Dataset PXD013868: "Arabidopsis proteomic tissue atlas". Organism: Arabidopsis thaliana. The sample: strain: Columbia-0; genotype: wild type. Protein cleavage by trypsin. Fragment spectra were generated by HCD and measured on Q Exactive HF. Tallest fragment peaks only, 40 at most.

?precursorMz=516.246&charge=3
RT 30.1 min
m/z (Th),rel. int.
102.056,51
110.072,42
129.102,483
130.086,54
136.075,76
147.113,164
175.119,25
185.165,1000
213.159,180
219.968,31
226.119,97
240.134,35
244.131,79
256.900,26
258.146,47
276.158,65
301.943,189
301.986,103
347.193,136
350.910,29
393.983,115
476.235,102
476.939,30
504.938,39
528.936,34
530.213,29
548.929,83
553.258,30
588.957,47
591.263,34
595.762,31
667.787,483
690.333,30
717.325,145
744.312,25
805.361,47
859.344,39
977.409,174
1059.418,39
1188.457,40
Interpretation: LVGGDKGDDVDEAEK
Estimated confidence: 0.99
Modifications: none | Molecular formula: C63H103N17O28 | Theoretical neutral mass: 1545.7158 Da | Observed mass: 1545.716 Da | Stretches of unproven order: G3-D5, G7-D8
Annotated peaks: immonium E 102.056, y1-H2O+ 129.102, y1-NH3+ 130.086, y1+ 147.113, a2+ 185.165, b2+ 213.159, int(DK) 244.131, y2-H2O+ 258.146, y2+ 276.158, y3+ 347.193, y4+ 476.235, y10++ 553.258, y5+ 591.263, y13++ 667.787, y6+ 690.333, y14++ 717.325, y7+ 805.361, y9+ 977.409